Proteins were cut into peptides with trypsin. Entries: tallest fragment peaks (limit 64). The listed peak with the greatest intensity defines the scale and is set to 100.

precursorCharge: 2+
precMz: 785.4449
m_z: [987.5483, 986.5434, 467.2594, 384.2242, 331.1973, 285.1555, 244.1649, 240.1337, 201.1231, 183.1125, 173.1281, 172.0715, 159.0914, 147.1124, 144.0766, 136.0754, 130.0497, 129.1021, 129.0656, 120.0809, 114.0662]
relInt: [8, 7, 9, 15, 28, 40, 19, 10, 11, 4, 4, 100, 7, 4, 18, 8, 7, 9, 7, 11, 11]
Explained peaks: 172.0715 b_1; 285.1555 b_2; 331.1973 y_3; 244.1649 y_2; 144.0766 a_1; 384.2242 b_3; 201.1231 int VT; 129.1021 y_1-H2O; 467.2594 b_4-H2O; 987.5483 y_10 iso1; 986.5434 y_10; 147.1124 y_1; 183.1125 int VT-H2O; 173.1281 int VT-CO
Hits:
  (+43.01)-QIVTVEGGLSVISPK (prob. 0.90)
Modifications: carbamylation on the N-terminus
Monoisotopic mass: 1568.8774 Da
Precursor mass error: -1.4 ppm
Explained intensity: 82%
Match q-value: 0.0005
Order taken from the database: T4-V5, E6-I12